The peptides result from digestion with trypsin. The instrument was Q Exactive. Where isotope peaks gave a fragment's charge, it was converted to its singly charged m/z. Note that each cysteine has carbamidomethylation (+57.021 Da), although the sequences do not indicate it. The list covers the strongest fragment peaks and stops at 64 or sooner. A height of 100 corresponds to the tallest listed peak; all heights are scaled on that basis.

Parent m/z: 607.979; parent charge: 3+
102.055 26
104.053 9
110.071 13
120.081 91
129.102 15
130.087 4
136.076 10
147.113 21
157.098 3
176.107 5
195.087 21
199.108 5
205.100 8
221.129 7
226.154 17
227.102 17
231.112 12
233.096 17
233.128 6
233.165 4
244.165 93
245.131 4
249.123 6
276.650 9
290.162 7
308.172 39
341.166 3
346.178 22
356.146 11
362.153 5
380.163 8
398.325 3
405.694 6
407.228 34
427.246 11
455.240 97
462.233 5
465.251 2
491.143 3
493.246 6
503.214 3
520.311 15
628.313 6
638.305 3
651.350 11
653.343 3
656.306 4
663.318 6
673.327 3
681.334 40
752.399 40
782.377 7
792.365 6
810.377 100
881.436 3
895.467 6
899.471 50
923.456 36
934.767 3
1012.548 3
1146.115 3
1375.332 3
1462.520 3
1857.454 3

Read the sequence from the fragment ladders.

Neutral mass 1820.915 Da (precursor m/z 607.979, 3+).

The y ions, taken from the C-terminus, build up from water plus a proton (19.018):
y1 147.113: +128.095 = K
y2 244.165: +97.052 = P
y3 407.228: +163.063 = Y
y4 520.311: +113.083 = L/I
y5 651.350: +131.039 = M
y6 752.399: +101.049 = T
y7 899.471: +147.072 = F
y8 1012.548: +113.077 = L/I
The whole peptide (MH+) lies 809.37 above the last y ion, matching a gap of unknown composition

The b-ion series, read from the N-terminus, with a start of 1.007 (one proton):
b2 195.087: +194.080 = maybe G + H; order not shown
b3 308.172: +113.085 = L/I
b4 455.240: +147.068 = F
b6 681.334: +226.094 = maybe E + P; order not shown
b7 810.377: +129.043 = E
b8 923.456: +113.079 = L/I

These singly charged ions give only part of the sequence: <194.080>LF<226.094>ELFTMLYPK. Leu and Ile weigh the same, so both are written L.

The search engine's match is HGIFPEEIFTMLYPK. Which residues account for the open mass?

HG accounts for the 194.080 gap (calc. 194.080).
PE accounts for the 226.094 gap (calc. 226.095).
Peptide mass: 1820.917 Da (calculated).

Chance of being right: 99%
Annotated peaks:
- 102.055: imm. E
- 104.053: imm. M
- 110.071: imm. H
- 120.081: imm. F
- 129.102: y1-H2O
- 130.087: y1-NH3
- 136.076: imm. Y
- 147.113: y1
- 195.087: b2
- 199.108: internal PE-CO
- 205.100: internal TM-CO
- 221.129: internal FT-CO
- 226.154: y2-H2O
- 227.102: internal PE
- 231.112: internal FT-H2O
- 233.096: internal TM
- 244.165: y2
- 245.131: internal ML
- 249.123: internal FT
- 276.650: b5++
- 290.162: b3-H2O
- 308.172: b3
- 341.166: b6++
- 346.178: internal TML
- 356.146: internal PEE
- 362.153: internal FTM-H2O
- 380.163: internal FTM
- 405.694: b7++
- 407.228: y3
- 427.246: a4
- 455.240: b4
- 462.233: b8++
- 493.246: internal IFTM
- 503.214: internal FPEE
- 520.311: y4
- 651.350: y5
- 653.343: a6
- 663.318: b6-H2O
- 681.334: b6
- 752.399: y6
- 782.377: a7
- 792.365: b7-H2O
- 810.377: b7
- 895.467: a8
- 899.471: y7
- 923.456: b8
- 1012.548: y8